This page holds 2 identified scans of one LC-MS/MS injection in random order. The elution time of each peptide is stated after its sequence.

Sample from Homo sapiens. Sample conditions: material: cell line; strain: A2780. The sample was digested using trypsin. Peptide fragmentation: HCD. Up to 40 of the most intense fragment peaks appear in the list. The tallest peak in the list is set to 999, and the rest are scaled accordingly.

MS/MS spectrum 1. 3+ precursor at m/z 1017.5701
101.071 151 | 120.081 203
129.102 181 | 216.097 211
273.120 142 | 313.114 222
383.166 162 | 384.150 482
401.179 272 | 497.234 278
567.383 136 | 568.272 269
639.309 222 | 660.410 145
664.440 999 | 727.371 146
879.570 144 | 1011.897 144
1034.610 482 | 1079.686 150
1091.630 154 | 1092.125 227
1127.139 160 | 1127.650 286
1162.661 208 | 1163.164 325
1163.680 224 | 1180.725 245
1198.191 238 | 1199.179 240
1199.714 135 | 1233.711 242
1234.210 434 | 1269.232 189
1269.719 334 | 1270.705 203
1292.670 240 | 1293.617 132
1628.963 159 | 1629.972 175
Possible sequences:
  QSNALAAAAANPQTLTSFITSLSKPPPLIK | confident
Fragment ions:
101.07,a1
120.08,Imm-F
129.10,y1-H2O
216.10,b2
273.12,internal SNA
313.11,b3-NH3
383.17,b4-H2O
384.15,b4-NH3
401.18,b4
497.23,b5-NH3
567.38,y5
568.27,b6-NH3
639.31,b7-NH3
664.44,y6
727.37,b8
879.57,y8
1011.90,precursor-NH3^3
1034.61,y19^2
1079.69,y10
1091.63,y20^2
1092.13,y20^2 13C
1127.14,y21^2
1127.65,y21^2 13C
1162.66,y22^2
1163.16,y22^2 13C
1163.68,y11-NH3
1180.73,y11
1198.19,y23^2
1233.71,y24^2
1234.21,y24^2 13C
1269.23,y25^2
1628.96,y15
1629.97,y15 13C
RT (min): 252.2

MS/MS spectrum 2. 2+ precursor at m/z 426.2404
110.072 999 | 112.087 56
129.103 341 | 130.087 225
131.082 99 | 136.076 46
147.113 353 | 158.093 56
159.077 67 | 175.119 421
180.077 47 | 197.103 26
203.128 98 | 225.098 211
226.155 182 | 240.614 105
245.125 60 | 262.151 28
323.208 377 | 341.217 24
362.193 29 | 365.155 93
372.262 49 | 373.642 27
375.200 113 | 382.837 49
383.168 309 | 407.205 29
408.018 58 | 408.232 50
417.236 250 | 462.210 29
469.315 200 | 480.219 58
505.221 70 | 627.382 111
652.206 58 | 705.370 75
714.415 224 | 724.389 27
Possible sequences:
  HSSAPPKK | probable
Fragment ions:
110.07,Imm-H
129.10,y1-H2O
130.09,y1-NH3
131.08,internal SA-CO
147.11,y1
159.08,internal SA
197.10,a2
225.10,b2
226.16,internal PK
240.61,b5^2
323.21,internal PPK
365.16,b4-H2O
372.26,y3
383.17,b4
417.24,precursor-H2O^2
462.21,b5-H2O
469.32,y4
480.22,b5
627.38,y6
705.37,b7
714.42,y7
RT (min): 1.6